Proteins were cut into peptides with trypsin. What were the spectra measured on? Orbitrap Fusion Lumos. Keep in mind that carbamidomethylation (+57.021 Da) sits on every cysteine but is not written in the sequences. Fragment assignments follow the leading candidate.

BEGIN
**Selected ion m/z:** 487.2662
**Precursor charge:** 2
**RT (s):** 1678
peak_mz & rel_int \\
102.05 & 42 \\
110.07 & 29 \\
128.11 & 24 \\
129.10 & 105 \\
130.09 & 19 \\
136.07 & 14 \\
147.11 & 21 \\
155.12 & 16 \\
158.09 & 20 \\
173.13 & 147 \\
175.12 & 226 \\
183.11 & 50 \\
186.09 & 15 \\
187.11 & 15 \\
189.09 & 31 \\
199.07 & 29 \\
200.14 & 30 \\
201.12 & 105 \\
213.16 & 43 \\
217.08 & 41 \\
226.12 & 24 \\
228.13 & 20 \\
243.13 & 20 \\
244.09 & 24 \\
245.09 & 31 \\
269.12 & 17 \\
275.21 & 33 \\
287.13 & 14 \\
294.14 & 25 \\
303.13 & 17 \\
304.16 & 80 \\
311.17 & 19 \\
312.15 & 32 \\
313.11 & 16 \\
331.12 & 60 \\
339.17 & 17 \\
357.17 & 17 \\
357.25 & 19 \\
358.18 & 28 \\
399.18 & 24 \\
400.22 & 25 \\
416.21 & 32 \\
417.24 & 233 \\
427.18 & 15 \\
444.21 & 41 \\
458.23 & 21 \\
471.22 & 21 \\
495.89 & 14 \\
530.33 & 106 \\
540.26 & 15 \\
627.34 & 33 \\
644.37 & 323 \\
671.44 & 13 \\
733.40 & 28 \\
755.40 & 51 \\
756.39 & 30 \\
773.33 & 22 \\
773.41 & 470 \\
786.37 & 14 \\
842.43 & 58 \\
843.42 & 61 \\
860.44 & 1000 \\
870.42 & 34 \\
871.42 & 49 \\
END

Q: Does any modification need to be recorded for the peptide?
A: No, none.

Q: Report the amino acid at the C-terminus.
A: Arginine, i.e. R.

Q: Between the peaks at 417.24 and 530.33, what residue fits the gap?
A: That is a gap of 113.09, so it matches leucine or isoleucine (L/I) (residue mass 113.08).

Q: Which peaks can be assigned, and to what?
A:
y1 175.12
y2 304.16
y3 417.24
y4 530.33
y5 644.37
y6 773.41
y7 860.44
b2 201.12
b4 444.21
y1-NH3 158.09
y2-NH3 287.13
y3-NH3 400.22
y5-NH3 627.34
y6-H2O 755.40
y6-NH3 756.39
y7-H2O 842.43
b2-H2O 183.11
b3-H2O 312.15
b4-NH3 427.18
b5-NH3 540.26
a2 173.13
a4 416.21
int(SE-CO) 189.09
int(SE-H2O) 199.07
int(NI-CO) 200.14
int(SE) 217.08
int(NI) 228.13
int(LE) 243.13
int(EN) 244.09
int(SEN-H2O) 313.11
int(SEN) 331.12
int(ENI-H2O) 339.17
int(ENI) 357.17
imm(E) 102.05

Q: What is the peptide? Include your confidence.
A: ISENILER, very high, 99%

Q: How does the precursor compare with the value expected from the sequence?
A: Since the calculated m/z is 487.2693, the error works out to -6.3 ppm.